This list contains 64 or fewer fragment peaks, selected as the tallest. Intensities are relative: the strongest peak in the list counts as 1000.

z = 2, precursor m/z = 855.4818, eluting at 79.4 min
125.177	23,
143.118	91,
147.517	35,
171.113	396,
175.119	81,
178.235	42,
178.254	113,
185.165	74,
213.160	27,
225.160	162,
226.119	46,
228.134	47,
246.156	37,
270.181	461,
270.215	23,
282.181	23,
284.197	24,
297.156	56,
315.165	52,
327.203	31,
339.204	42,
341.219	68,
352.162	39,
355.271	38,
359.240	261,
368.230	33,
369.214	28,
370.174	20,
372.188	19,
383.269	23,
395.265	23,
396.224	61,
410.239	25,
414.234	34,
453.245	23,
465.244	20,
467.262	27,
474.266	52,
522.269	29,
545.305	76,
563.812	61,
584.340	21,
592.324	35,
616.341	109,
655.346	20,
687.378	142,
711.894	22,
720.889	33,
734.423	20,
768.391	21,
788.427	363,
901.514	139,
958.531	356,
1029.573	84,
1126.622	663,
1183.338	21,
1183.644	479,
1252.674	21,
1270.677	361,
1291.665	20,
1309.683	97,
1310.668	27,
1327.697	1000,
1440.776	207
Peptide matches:
- VAVIGSGPAGLTAAADLAR, 0.99
Mods: none
Elemental formula: C74H128N22O24
Mass error: +1.1 ppm
Backbone bonds with an ion: 17 of 18
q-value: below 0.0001
Residues whose order the peaks leave open: V1-A2
Peak labels:
125.177	23 <none>,
143.118	91 <a2>,
147.517	35 <none>,
171.113	396 <b2>,
175.119	81 <y1>,
178.235	42 <none>,
178.254	113 <none>,
185.165	74 <int(VI-CO)>,
213.160	27 <int(VI)>,
225.160	162 <none>,
226.119	46 <int(GPA)>,
228.134	47 <none>,
246.156	37 <y2>,
270.181	461 <b3>,
270.215	23 <none>,
282.181	23 <none>,
284.197	24 <int(AVI)>,
297.156	56 <none>,
315.165	52 <int(IGSG)>,
327.203	31 <none>,
339.204	42 <int(PAGL)>,
341.219	68 <int(AVIG)>,
352.162	39 <none>,
355.271	38 <a4>,
359.240	261 <y3>,
368.230	33 <none>,
369.214	28 <none>,
370.174	20 <none>,
372.188	19 <none>,
383.269	23 <b4>,
395.265	23 <none>,
396.224	61 <none>,
410.239	25 <none>,
414.234	34 <none>,
453.245	23 <none>,
465.244	20 <none>,
467.262	27 <none>,
474.266	52 <y4>,
522.269	29 <none>,
545.305	76 <y5>,
563.812	61 <y12 2+>,
584.340	21 <b7>,
592.324	35 <y13 2+>,
616.341	109 <y6>,
655.346	20 <y15-H2O 2+>,
687.378	142 <y7>,
711.894	22 <y16-H2O 2+>,
720.889	33 <y16 2+>,
734.423	20 <b9-H2O>,
768.391	21 <none>,
788.427	363 <y8>,
901.514	139 <y9>,
958.531	356 <y10>,
1029.573	84 <y11>,
1126.622	663 <y12>,
1183.338	21 <none>,
1183.644	479 <y13>,
1252.674	21 <y14-H2O>,
1270.677	361 <y14>,
1291.665	20 <none>,
1309.683	97 <y15-H2O>,
1310.668	27 <y15-NH3>,
1327.697	1000 <y15>,
1440.776	207 <y16>

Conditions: The sample derives from Moorella thermoacetica ATCC 39073. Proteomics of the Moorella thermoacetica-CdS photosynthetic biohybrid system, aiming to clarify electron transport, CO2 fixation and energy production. Sample details: strain: ATCC 39073. Enzyme: trypsin. Tandem mass spectra were obtained on Orbitrap Fusion Lumos by means of HCD fragmentation.